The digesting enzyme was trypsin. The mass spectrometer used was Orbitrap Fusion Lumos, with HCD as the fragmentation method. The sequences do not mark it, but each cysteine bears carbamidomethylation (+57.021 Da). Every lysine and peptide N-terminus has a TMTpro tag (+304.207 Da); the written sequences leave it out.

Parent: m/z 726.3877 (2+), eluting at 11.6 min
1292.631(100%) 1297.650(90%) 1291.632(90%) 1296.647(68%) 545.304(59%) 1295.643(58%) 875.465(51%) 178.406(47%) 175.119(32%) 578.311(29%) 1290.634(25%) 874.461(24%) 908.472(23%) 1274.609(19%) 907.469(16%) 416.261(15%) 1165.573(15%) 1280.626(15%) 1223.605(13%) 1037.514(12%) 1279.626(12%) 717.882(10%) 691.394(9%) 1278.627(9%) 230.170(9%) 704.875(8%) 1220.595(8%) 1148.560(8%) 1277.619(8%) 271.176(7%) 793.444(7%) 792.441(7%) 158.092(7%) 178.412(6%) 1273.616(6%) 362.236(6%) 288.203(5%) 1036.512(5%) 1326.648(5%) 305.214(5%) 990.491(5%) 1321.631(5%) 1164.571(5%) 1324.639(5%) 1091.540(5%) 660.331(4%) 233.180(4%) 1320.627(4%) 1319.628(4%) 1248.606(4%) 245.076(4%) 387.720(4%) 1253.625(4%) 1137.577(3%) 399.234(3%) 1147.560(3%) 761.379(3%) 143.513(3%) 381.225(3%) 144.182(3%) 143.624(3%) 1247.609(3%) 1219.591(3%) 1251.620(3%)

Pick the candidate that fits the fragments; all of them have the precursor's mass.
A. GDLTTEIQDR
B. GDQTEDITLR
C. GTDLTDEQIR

Which one? C, GTDLTDEQIR.

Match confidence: very high
Ions assigned: 545.304 y4, 175.119 y1, 578.311 b3, 874.461 y7, 907.469 b6, 416.261 y3, 691.394 b4, 271.176 y2-NH3, 793.444 b5 iso1, 792.441 b5, 158.092 y1-NH3, 362.236 b1, 288.203 y2, 1036.512 b7, 305.214 whole tag, 1164.571 b8, 660.331 y5, 399.234 y3-NH3, 761.379 y6